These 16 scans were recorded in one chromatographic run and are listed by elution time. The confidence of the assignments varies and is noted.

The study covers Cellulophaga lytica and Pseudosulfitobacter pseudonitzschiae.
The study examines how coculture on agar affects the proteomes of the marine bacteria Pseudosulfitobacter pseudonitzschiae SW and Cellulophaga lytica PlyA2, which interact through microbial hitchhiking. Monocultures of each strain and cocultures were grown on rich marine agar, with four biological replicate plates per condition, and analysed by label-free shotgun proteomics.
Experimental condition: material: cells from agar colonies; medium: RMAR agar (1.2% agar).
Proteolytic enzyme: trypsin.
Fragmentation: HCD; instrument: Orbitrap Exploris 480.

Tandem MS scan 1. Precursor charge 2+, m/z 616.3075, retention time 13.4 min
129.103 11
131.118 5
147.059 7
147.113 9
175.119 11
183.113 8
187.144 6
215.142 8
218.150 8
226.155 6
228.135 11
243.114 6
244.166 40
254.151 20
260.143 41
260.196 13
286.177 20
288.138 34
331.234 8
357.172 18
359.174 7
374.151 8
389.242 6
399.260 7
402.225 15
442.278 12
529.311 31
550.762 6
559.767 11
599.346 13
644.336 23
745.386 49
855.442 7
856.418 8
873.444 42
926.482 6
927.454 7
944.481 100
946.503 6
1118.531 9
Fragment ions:
m/z 175.119: y1
m/z 260.143: a2
m/z 288.138: b2
m/z 359.174: b3
m/z 374.151: internal C[+71.0371]AQ
m/z 442.278: y4
m/z 529.311: y5
m/z 550.762: y10-H2O^2+
m/z 559.767: y10^2+
m/z 644.336: y6
m/z 745.386: y7
m/z 856.418: y8-NH3
m/z 873.444: y8
m/z 927.454: y9-NH3
m/z 944.481: y9
m/z 1118.531: y10
Possible identities:
  LC[+71.0371]AQTDSPVAR, 0.90
Protein: MotA/TolQ/ExbB proton channel (Celly_2039, F0RDV0); Neutral mass: 1230.600 Da

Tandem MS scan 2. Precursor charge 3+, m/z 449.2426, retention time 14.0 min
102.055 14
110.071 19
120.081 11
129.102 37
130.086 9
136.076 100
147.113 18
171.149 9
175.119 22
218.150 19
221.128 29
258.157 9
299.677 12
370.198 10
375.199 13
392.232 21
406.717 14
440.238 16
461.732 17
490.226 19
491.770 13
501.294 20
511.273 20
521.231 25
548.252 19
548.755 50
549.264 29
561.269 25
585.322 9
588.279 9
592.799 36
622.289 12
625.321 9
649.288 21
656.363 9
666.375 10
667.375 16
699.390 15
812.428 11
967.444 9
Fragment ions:
m/z 110.071: immonium H
m/z 175.119: y1
m/z 299.677: b5^2+
m/z 370.198: b3-H2O
m/z 501.294: b4
m/z 521.231: y5
m/z 649.288: y6
Possible identities:
  HIHLPVQSGSDR, 0.75
  something else, 0.25
Neutral mass: 1344.706 Da

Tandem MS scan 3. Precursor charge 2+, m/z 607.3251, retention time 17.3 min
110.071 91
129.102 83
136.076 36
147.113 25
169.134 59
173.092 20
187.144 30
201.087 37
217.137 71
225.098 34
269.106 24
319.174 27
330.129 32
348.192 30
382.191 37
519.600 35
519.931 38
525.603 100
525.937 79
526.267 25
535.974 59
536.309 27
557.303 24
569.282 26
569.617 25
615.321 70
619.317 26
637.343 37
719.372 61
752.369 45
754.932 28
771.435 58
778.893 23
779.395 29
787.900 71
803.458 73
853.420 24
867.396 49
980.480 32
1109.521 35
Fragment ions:
m/z 110.071: immonium H
m/z 129.102: y1-H2O
m/z 147.113: y1
m/z 173.092: a2
m/z 201.087: b2
m/z 330.129: b3
m/z 557.303: y5
m/z 771.435: y7
Possible identities:
  AEEITISVHSK, 0.75
  something else, 0.25
Neutral mass: 1212.636 Da

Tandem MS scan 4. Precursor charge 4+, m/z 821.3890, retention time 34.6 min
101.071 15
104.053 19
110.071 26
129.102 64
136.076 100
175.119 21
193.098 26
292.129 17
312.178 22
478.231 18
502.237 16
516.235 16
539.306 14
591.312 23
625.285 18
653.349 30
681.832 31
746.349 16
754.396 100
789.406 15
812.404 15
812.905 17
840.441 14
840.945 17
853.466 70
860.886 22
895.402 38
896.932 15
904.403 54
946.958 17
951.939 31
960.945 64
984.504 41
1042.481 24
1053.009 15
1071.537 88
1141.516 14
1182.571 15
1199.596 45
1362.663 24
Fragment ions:
m/z 101.071: immonium Q
m/z 104.053: immonium M
m/z 110.071: immonium H
m/z 136.076: immonium Y
m/z 175.119: y1
m/z 193.098: a2
m/z 292.129: internal YQ
m/z 312.178: y2
m/z 478.231: b4
m/z 516.235: b9^2+
m/z 539.306: y4
m/z 591.312: b5
m/z 625.285: b11^2+
m/z 653.349: y5
m/z 681.832: b12^2+
m/z 746.349: b13^2+
m/z 754.396: y6
m/z 853.466: y7
m/z 860.886: b15^2+
m/z 895.402: b16-H2O^2+
m/z 904.403: b16^2+
m/z 951.939: b17-H2O^2+
m/z 960.945: b17^2+
m/z 984.504: y8
m/z 1042.481: b18^2+
m/z 1053.009: y18^2+
m/z 1071.537: y9
m/z 1141.516: b20-NH3^2+
m/z 1182.571: y10-NH3
m/z 1199.596: y10
m/z 1362.663: b12
Possible identities:
  GYKEIGMDHFALENDSLYQSMVTNNLHR, 0.99
Modified residues: none; Elemental formula: C142H216N40O46S2; Share of listed intensity explained: 85%; Protein: Coproporphyrinogen-III oxidase (Celly_2211, F0RFQ7); Neutral mass: 3281.527 Da

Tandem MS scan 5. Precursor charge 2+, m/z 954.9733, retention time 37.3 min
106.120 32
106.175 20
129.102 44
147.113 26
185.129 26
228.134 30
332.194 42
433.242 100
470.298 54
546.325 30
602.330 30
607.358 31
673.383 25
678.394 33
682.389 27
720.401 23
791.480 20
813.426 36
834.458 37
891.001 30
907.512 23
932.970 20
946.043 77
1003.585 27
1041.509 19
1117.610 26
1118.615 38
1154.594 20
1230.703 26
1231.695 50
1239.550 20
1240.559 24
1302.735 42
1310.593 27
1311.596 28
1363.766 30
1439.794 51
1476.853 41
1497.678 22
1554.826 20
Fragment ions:
m/z 129.102: y1-H2O
m/z 147.113: y1
Possible identities:
  KVFSYYVDNADELFAK, 0.20
  AIVQWAFN[Deamidated]DDSEVGDIK with an M+1 precursor, 0.10
  something else, 0.70
Neutral mass: 1907.932 Da

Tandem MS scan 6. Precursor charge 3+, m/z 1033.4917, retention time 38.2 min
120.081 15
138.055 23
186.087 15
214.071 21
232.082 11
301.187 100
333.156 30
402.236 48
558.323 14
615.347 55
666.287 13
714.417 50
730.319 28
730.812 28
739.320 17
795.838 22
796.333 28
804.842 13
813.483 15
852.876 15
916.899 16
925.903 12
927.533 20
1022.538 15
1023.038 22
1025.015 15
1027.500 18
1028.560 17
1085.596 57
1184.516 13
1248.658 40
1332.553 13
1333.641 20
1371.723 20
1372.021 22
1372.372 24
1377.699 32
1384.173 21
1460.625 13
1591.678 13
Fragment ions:
m/z 120.081: immonium F
m/z 186.087: b2
m/z 301.187: y3
m/z 333.156: b3
m/z 402.236: y4
m/z 558.323: y6
m/z 615.347: y7
m/z 666.287: b13-H2O^2+
m/z 714.417: y8
m/z 730.319: b14-H2O^2+
m/z 730.812: b14-NH3^2+
m/z 739.320: b14^2+
m/z 795.838: b15-H2O^2+
m/z 796.333: b15-NH3^2+
m/z 804.842: b15^2+
m/z 813.483: y9
m/z 852.876: b16-NH3^2+
m/z 916.899: b17-H2O^2+
m/z 925.903: b17^2+
m/z 927.533: y10
m/z 1085.596: y12
m/z 1184.516: b22-NH3^2+
m/z 1248.658: y13
m/z 1332.553: b13-NH3
m/z 1377.699: y14
Possible identities:
  QGFTGSEGTFHAEQMIEYGTNVVGGVTPGK, 0.99
Modified residues: none; Elemental formula: C135H204N36O46S; Share of listed intensity explained: 72%; Protein: Succinate--CoA ligase [ADP-forming] subunit alpha (sucD, F0RCP9); Neutral mass: 3097.453 Da

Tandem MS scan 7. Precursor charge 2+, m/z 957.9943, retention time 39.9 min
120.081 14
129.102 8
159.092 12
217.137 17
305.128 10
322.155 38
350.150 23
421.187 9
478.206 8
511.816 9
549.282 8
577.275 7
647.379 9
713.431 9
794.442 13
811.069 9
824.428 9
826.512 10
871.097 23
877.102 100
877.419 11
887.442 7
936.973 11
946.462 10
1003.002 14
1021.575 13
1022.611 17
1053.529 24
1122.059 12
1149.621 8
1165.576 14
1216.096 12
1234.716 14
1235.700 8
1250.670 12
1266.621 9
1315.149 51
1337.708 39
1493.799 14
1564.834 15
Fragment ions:
m/z 120.081: immonium F
m/z 129.102: y1-H2O
m/z 159.092: immonium W
m/z 322.155: a2
m/z 350.150: b2
m/z 421.187: b3
m/z 478.206: b4
m/z 549.282: a5
m/z 577.275: b5
m/z 647.379: y6
m/z 794.442: y7
m/z 1021.575: y9
m/z 1149.621: y10
m/z 1250.670: y11
m/z 1337.708: y12
m/z 1493.799: y14
m/z 1564.834: y15
Possible identities:
  WYAGVSTQNLFNSSVLK with an M+1 precursor, 0.99
Modified residues: none; Elemental formula: C88H132N22O26; Share of listed intensity explained: 38%; Protein: Putative membrane protein (Celly_3259, F0RF60); Neutral mass: 1913.974 Da (M+1 peak)

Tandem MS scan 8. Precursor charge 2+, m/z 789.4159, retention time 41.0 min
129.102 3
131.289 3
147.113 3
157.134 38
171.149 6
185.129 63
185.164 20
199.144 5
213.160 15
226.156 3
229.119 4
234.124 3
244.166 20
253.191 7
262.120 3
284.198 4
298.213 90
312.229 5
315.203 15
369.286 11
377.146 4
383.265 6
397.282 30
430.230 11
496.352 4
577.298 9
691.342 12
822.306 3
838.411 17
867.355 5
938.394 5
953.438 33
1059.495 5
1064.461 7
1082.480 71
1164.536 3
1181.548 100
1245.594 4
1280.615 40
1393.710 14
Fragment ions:
m/z 129.102: y1-H2O
m/z 147.113: y1
m/z 157.134: a2
m/z 171.149: internal VV-CO
m/z 185.129: b2
m/z 185.164: internal LV-CO
m/z 199.144: internal VV
m/z 213.160: internal LV
m/z 226.156: y2-H2O
m/z 229.119: internal VE
m/z 234.124: internal FN-CO
m/z 244.166: y2
m/z 262.120: internal FN
m/z 298.213: b3
m/z 312.229: internal LVV
m/z 315.203: y3
m/z 369.286: a4
m/z 377.146: internal DFN
m/z 397.282: b4
m/z 430.230: y4
m/z 496.352: b5
m/z 577.298: y5
m/z 691.342: y6
m/z 838.411: y7
m/z 953.438: y8
m/z 1064.461: y9-H2O
m/z 1082.480: y9
m/z 1181.548: y10
m/z 1280.615: y11
m/z 1393.710: y12
Possible identities:
  AILVVEDFNFDAPK, 0.99
Modified residues: none; Elemental formula: C74H112N16O22; Share of listed intensity explained: 94%; Protein: Large ribosomal subunit protein uL4 (rplD, F0REZ3); Neutral mass: 1576.817 Da

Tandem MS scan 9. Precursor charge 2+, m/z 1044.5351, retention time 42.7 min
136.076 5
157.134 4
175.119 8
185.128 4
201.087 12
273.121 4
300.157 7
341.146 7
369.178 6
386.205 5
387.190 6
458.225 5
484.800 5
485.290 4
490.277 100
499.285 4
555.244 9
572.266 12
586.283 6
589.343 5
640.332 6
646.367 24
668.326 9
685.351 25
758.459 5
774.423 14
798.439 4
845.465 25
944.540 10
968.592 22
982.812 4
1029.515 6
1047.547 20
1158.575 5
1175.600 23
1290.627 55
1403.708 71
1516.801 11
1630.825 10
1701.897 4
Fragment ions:
m/z 175.119: y1
m/z 273.121: internal SAN
m/z 369.178: b4-H2O
m/z 386.205: internal SANI
m/z 387.190: b4
m/z 490.277: y4
m/z 589.343: y5
m/z 646.367: y6
m/z 774.423: y7
m/z 845.465: y8
m/z 944.540: y9
m/z 1701.897: y15
Possible identities:
  EVSANIIDQC[+71.0371]VAQGVPFAR, 0.90
Protein: succinate dehydrogenase (Celly_1407, F0RHX0); Neutral mass: 2087.056 Da

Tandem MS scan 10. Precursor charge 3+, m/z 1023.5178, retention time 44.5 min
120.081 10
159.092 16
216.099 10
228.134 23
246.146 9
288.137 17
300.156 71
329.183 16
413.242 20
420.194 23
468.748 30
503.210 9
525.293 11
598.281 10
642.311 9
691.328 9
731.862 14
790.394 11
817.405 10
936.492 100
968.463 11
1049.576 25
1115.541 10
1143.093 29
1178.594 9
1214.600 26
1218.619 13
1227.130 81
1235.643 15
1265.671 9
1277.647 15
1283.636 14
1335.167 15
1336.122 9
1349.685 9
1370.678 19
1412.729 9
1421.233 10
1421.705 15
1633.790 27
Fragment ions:
m/z 159.092: immonium W
m/z 216.099: internal NT
m/z 228.134: b2
m/z 329.183: b3
m/z 468.748: y8^2+
m/z 525.293: y9^2+
m/z 598.281: b6-H2O
m/z 936.492: y8
m/z 1049.576: y9
m/z 1143.093: y19^2+
m/z 1178.594: y20^2+
m/z 1218.619: y10-NH3
m/z 1227.130: y21^2+
m/z 1235.643: y10
m/z 1277.647: y22^2+
m/z 1335.167: y23^2+
m/z 1370.678: y24^2+
m/z 1421.233: y25^2+
Possible identities:
  INTADTPAPYSPVLLEEWLPNHQDVVK with a sodium ion in place of a proton (+21.982 Da) (unlocalised), 0.40
  something else, 0.60
Neutral mass: 3067.532 Da

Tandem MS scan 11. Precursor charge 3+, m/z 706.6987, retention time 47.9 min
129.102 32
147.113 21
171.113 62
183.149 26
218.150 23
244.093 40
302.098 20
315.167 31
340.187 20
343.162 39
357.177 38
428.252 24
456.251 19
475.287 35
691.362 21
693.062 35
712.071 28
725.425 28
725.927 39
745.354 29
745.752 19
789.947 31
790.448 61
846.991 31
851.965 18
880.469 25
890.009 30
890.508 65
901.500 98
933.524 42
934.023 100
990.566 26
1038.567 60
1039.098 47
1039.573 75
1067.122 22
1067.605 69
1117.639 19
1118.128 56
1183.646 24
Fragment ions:
m/z 129.102: y1-H2O
m/z 147.113: y1
m/z 218.150: y2
m/z 302.098: b3
m/z 315.167: y5-NH3^2+
m/z 851.965: y15^2+
m/z 880.469: y7
Possible identities:
  EGDIPELIEGALPHWELAK with an M+1 precursor, 0.70
  something else, 0.30
Neutral mass: 2117.074 Da (M+1 peak)

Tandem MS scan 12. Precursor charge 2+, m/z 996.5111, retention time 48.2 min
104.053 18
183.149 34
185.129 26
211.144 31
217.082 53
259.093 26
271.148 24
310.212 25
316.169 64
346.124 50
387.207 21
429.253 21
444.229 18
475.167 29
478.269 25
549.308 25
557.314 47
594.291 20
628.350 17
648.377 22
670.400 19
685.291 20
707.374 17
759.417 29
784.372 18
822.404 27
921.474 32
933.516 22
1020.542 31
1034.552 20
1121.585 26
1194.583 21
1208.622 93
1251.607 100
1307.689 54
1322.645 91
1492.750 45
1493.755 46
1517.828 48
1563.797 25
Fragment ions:
m/z 104.053: immonium M
m/z 185.129: b2
m/z 316.169: b3
m/z 429.253: b4
m/z 478.269: y4
m/z 549.308: y5
m/z 557.314: b6
m/z 648.377: y6
m/z 670.400: b7
m/z 933.516: y9
m/z 1020.542: y10
m/z 1194.583: y11
m/z 1251.607: y12
m/z 1322.645: y13
m/z 1492.750: y15
m/z 1493.755: y15 isotope
m/z 1563.797: y16
Possible identities:
  ALMLAGLAGC[+71.0371]SGLDVASLMK, 0.90
Protein: OsmC family protein (Celly_1192, F0RG54); Neutral mass: 1991.008 Da

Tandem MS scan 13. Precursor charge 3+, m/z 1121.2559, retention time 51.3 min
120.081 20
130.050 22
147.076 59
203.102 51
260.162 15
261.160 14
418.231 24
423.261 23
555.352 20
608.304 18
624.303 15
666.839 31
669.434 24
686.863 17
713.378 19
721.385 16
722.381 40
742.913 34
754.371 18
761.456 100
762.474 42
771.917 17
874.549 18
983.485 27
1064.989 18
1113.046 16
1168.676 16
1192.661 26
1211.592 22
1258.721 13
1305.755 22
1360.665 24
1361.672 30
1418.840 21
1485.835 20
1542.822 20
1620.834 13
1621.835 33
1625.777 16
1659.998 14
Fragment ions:
m/z 120.081: immonium F
m/z 147.076: y2-NH3^2+
m/z 423.261: y3
m/z 555.352: b5
m/z 686.863: b12^2+
m/z 713.378: b13-H2O^2+
m/z 722.381: b13^2+
m/z 742.913: y14^2+
m/z 761.456: y7
m/z 771.917: b14^2+
m/z 874.549: y8
m/z 1542.822: b14
Possible identities:
  ISLQLIKNDMTDAVMFGPDGNNLLPAAVLYK, 0.90
Modified residues: none; Elemental formula: C151H245N37O45S2; Share of listed intensity explained: 39%; Protein: Nicotinamide mononucleotide adenylyltransferase (Celly_2735, F0RAI9); Neutral mass: 3360.746 Da

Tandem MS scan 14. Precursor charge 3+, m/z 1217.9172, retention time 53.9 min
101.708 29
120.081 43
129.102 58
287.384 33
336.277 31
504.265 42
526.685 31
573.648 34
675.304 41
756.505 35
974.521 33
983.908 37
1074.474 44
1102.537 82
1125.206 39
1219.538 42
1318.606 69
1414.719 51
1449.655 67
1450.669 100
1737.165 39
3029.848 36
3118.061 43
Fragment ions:
m/z 120.081: immonium F
m/z 129.102: y1-H2O
m/z 504.265: y4
m/z 675.304: internal PDIGYE
m/z 1102.537: y9
m/z 1219.538: b11
m/z 1318.606: b12
m/z 1414.719: y12
m/z 1449.655: b13
m/z 1450.669: b13 isotope
Possible identities:
  HISGDVDSNFFVMPDIGYEIAQIENQNLDIEK with an M+1 precursor, 0.60
  something else, 0.40
Neutral mass: 3650.730 Da (M+1 peak)

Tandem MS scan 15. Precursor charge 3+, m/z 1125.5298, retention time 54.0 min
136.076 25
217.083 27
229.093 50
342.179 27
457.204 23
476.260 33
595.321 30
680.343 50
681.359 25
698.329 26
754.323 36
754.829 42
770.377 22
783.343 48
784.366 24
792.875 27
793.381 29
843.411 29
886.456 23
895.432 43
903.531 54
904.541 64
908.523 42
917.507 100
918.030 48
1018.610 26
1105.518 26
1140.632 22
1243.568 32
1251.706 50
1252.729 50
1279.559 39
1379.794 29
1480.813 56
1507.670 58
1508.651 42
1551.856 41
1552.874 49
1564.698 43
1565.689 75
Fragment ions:
m/z 136.076: immonium Y
m/z 229.093: b2
m/z 342.179: b3
m/z 457.204: b4
m/z 476.260: y4
m/z 680.343: y6
m/z 754.323: y12^2+
m/z 754.829: y12^2+ isotope
m/z 784.366: b13-NH3^2+
m/z 792.875: b13^2+
m/z 793.381: b13^2+ isotope
m/z 843.411: y7
m/z 895.432: b7
m/z 1105.518: y9
m/z 1279.559: y10
m/z 1507.670: y12
m/z 1564.698: y13
m/z 1565.689: y13 isotope
Possible identities:
  NNIDFKYPSYVQDILGPMC[+71.0371]FDYGFGPFR, 0.90
Protein: Urocanate hydratase (hutU, F0RD00); Neutral mass: 3373.568 Da

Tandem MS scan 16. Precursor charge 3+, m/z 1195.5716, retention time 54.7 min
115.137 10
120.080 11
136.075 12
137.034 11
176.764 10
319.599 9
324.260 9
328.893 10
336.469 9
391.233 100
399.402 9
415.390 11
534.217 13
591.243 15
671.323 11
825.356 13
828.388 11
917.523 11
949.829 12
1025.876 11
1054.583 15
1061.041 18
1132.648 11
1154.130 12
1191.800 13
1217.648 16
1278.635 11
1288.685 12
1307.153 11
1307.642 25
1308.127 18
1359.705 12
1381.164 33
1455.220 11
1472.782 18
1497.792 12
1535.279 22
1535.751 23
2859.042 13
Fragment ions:
m/z 120.080: immonium F
m/z 136.075: immonium Y
m/z 391.233: y3
m/z 591.243: b6
m/z 825.356: b8
m/z 917.523: y8
m/z 1054.583: y9
m/z 1217.648: y10
m/z 1278.635: y23^2+
m/z 1288.685: y11
m/z 1307.153: y24^2+
m/z 1359.705: y12
m/z 1472.782: y13
Possible identities:
  GPYSADSFFGSDAYSNFDAILAAYHDQGLIPFK, 0.90
Modified residues: none; Elemental formula: C167H230N38O51; Share of listed intensity explained: 42%; Protein: 4-hydroxythreonine-4-phosphate dehydrogenase (Celly_1271, F0RGS0); Neutral mass: 3583.693 Da